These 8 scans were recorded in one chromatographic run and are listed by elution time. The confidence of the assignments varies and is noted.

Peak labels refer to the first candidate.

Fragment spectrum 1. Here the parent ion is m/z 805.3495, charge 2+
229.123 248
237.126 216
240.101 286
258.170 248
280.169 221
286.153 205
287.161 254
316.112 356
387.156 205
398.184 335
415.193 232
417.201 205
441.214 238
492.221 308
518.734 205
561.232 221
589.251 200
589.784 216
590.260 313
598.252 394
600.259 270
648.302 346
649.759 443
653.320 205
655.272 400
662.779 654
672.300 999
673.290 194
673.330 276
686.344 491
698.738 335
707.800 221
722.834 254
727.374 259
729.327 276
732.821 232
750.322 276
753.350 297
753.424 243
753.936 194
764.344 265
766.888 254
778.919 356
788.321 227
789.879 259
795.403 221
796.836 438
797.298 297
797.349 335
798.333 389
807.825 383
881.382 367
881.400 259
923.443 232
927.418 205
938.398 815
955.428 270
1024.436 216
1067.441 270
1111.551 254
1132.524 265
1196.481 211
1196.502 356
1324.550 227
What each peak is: y3 +W(ox)DR = 492.221, y4 +Y = 655.272, y6 +PE = 881.382, y7 +G = 938.398, y8 +E = 1067.441, y9^2+ +Q = 598.252, y10 +E = 1324.550, y10^2+ = 662.779, b2 +WV = 286.153, b3 +E = 415.193, b5 +QE = 672.300, b6 +G = 729.327, b8 +PE = 955.428, y9-18^2+ = 589.251, a8 = 927.418, p-17^2+ = 796.836
Assignment: WVEQEGPEYW(ox)DR
Chance of being right: 70%

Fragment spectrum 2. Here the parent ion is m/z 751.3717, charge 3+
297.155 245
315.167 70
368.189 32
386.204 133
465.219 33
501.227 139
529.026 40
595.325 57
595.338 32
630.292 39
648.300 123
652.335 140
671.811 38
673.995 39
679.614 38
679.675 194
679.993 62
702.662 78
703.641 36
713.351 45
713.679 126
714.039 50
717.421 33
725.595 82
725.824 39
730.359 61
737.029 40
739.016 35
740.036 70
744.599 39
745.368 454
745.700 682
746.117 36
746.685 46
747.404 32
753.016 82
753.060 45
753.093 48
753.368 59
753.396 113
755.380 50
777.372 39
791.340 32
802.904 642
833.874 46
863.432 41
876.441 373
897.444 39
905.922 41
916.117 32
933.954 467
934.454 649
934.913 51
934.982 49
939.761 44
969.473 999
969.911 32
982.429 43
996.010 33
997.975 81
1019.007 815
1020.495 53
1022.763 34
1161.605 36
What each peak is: y6 = 717.421, y11^2+ = 652.335, y14^2+ +PGF = 802.904, y15^2+ +F = 876.441, y16^2+ +D = 933.954, y17^2+ +A = 969.473, y18^2+ +V = 1019.007, y18^3+ = 679.675, b3 +(cam)-GTV = 315.167, b4 +A = 386.204, b5 +D = 501.227, b6 +F = 648.300, b3-18 = 297.155, b4-18 = 368.189, b6-18 = 630.292, p-18^3+ = 745.368, p-17^3+ = 745.700, y16^2+ isotope = 934.454
Assignment: (cam)-GTVADFPGFDERADAETLRK
Chance of being right: 35%

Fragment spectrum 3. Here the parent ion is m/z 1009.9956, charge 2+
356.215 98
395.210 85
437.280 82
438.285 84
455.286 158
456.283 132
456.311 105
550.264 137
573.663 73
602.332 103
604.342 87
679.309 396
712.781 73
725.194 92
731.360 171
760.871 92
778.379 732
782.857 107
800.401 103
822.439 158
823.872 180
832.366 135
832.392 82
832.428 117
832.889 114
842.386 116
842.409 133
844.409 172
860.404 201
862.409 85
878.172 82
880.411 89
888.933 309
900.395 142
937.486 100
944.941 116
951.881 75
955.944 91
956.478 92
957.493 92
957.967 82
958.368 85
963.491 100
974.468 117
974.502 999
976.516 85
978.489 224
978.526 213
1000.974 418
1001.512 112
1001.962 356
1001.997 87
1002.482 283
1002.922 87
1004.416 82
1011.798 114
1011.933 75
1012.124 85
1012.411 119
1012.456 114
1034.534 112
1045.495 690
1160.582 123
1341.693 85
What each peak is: -
Assignment: no peptide assigned

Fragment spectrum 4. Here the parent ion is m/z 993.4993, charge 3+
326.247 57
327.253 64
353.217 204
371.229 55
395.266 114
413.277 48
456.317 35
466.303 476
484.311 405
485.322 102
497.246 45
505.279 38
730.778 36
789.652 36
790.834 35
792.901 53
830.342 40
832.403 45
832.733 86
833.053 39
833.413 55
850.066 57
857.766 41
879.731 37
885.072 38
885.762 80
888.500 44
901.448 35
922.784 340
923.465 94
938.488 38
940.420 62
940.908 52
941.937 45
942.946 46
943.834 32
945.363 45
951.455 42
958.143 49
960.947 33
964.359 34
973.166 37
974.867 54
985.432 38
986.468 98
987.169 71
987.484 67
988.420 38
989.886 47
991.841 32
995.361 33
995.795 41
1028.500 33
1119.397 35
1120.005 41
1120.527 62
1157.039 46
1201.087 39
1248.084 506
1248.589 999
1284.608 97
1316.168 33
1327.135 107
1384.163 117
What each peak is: y8^2+ = 505.279, y19^2+ = 1120.527, y22^2+ +PSA = 1248.084, y24^2+ +SA = 1327.135, y25^3+ +I = 922.784, b3 +VII = 326.247, b4 +S = 413.277, b5 +A = 484.311, b4-18 = 395.266, b5-18 = 466.303, a5 = 456.317, p-18^3+ = 987.484, y22^2+ isotope = 1248.589
Assignment: VIISAPSADAPM(ox)FVM(ox)GVNHEKYNNTLK
Chance of being right: 30%

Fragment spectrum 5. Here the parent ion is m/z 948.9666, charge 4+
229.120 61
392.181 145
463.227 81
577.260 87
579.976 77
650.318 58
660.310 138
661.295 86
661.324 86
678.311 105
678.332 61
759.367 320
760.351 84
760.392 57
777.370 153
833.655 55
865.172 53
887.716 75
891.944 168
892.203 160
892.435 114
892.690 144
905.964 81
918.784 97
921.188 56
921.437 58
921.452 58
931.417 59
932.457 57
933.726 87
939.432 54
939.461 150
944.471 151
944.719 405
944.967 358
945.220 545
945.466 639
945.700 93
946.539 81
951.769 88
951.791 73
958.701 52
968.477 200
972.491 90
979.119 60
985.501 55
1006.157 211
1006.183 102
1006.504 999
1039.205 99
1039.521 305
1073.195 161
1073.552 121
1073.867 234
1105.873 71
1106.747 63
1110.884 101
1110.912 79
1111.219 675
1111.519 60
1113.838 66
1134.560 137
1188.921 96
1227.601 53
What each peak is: y6 = 650.318, y26^3+ = 939.461, y27^3+ +S = 968.477, y28^3+ +L = 1006.157, y29^3+ +V = 1039.205, y31^3+ +NT = 1110.884, y32^3+ +A = 1134.560, y33^3+ +Y = 1188.921, y33^4+ = 891.944, b2 +DL = 229.120, b3 +Y = 392.181, b4 +A = 463.227, b5 +N = 577.260, b6 +T = 678.311, b7 +V = 777.370, b6-18 = 660.310, b6-17 = 661.295, b7-18 = 759.367, b7-17 = 760.351, p-18^4+ = 944.471, p-17^4+ = 944.719, p-17^4+ isotope = 944.967, p-17^4+ 2nd isotope = 945.220, p-17^4+ 3rd isotope = 945.466
Assignment: DLYANTVLSGGTTMYPGIADRM(diox)QKEITALAPSTM(ox)K
Chance of being right: 15%
Not ruled out: DLYANTVLSGGTTM(diox)YPGIADRMQKEITALAPSTM(ox)K, probability 15%

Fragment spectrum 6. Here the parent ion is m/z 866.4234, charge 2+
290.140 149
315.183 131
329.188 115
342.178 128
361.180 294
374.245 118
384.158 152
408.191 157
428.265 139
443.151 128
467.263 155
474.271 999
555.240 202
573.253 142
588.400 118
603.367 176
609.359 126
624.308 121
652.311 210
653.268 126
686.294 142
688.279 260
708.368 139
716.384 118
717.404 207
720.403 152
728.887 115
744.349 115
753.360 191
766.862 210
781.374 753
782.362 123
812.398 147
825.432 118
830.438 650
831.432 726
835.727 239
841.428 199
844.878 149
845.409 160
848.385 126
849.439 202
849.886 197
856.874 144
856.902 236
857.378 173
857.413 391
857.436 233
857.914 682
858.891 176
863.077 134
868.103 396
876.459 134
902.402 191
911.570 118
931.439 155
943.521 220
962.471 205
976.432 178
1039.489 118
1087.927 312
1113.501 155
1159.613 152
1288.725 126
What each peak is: y2 +S(fo)R = 290.140, y3 +A = 361.180, y4 +L = 474.271, y6 +EI = 716.384, y7 +N = 830.438, y8 +L = 943.521, y10 +DT = 1159.613, y14^2+ = 781.374, b4 = 329.188, b6 +DE = 573.253, b7 +D = 688.279, b9 +TL = 902.402, y13-17^2+ = 744.349, b6-18 = 555.240, p-18^2+ = 857.413, p-17^2+ = 857.914
Assignment: GLGTDEDTLNEILAS(fo)R
Chance of being right: 85%
Share of listed intensity explained: 39%
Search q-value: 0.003

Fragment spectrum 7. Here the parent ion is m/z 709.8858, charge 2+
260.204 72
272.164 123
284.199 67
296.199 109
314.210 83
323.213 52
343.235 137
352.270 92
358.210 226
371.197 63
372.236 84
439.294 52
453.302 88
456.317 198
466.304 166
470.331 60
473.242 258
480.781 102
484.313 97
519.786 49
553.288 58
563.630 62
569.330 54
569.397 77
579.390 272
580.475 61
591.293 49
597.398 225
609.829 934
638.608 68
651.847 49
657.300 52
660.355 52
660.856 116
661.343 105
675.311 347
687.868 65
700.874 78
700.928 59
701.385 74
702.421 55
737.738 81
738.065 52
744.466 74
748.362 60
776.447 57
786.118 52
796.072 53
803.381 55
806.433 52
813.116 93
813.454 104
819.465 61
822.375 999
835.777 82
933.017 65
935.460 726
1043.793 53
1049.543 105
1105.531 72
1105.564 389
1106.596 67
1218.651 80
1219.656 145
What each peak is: y4 = 358.210, y6 +W(ox)D = 675.311, y7 +F = 822.375, y8 +L = 935.460, y10 +GL = 1105.564, y10^2+ = 553.288, y11 +I = 1218.651, y11^2+ = 609.829, y12^2+ +T = 660.355, b3 +VTI = 314.210, b5 +GL = 484.313, b6 +L = 597.398, b7 +F = 744.466, y6-18 = 657.300, y12-17^2+ = 651.847, b3-18 = 296.199, b5-18 = 466.304, b6-18 = 579.390, a5 = 456.317, int(IGL) = 284.199
Assignment: VTIGLLFW(ox)DGPGK
Chance of being right: 75%

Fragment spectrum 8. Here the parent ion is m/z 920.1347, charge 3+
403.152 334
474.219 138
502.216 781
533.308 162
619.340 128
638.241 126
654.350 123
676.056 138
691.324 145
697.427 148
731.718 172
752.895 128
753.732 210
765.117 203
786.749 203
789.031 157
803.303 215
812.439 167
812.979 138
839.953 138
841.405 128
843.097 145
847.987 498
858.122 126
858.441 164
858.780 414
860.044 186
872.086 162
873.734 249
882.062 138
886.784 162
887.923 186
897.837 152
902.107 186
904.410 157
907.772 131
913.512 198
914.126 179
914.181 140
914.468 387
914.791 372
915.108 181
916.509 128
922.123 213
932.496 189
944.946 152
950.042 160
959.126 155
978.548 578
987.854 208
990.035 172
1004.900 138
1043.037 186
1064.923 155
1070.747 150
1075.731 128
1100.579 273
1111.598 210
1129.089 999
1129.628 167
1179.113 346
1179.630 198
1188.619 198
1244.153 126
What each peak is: y15^2+ = 847.987, y17^2+ +GF = 950.042, y18^2+ +G = 978.548, y20^2+ +DE = 1100.579, y21^2+ +G = 1129.089, b4 = 403.152, b5 +V = 502.216, b8 +GDE = 803.303, a5 = 474.219, p-18^3+ = 914.126, p-17^3+ = 914.468
Assignment: DATN(deam)VGDEGGFAPNILENKEALELLK
Chance of being right: 50%

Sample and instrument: Species: Bos taurus. Recorded for this sample: material: feces; setting: rewilded free-ranging herd, forest and coastal foraging; extract: microbial cell protein, in-gel tryptic digest. The sample was digested using trypsin. MS instrument: timsTOF Pro.